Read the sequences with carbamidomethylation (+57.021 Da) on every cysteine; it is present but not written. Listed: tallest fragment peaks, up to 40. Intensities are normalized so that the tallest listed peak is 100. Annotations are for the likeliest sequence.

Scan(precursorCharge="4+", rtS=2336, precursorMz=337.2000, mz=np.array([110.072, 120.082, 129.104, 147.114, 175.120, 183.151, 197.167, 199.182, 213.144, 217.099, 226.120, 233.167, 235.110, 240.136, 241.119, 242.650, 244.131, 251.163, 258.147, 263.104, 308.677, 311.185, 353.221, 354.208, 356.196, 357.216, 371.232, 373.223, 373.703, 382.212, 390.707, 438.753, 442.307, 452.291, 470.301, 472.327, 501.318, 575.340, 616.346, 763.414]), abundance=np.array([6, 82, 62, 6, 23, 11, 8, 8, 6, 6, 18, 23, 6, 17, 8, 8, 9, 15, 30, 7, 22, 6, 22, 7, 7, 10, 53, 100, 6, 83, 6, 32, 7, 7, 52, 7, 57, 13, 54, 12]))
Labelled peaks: 175.12: y1+ +R, 373.22: y3+ +PT, 501.32: y4+ +K, 251.16: y4++, 616.35: y5+ +D, 308.68: y5++, 763.41: y6+ +F, 382.21: y6++, 438.75: y7++ +L, 258.15: b2+ +KE, 371.23: b3+ +I, 470.30: b4+ +V, 356.20: y3-NH3+, 242.65: y4-NH3++, 240.14: b2-H2O+, 241.12: b2-NH3+, 353.22: b3-H2O+, 354.21: b3-NH3+, 452.29: b4-H2O+, 357.22: b6-NH3++, 442.31: a4+, 235.11: FD-CO internal, 244.13: DK internal, 263.10: FD internal, 120.08: F immonium
Putative peptide: KEIVLFDKPTR (probable, 90%)
Modified residues: none | Elemental formula: C62H104N16O17 | Mass error: -4.2 ppm | Backbone bonds with an ion: 8 of 10 | Source protein: Divergent protein kinase domain 1A (DIPK1A, Q5T7M9) | Protein positions: 132-142 | Observed mass: 1344.771 Da

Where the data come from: The sample was sourced from Homo sapiens. Enzyme used for proteolysis: trypsin. The data were collected using HCD fragmentation.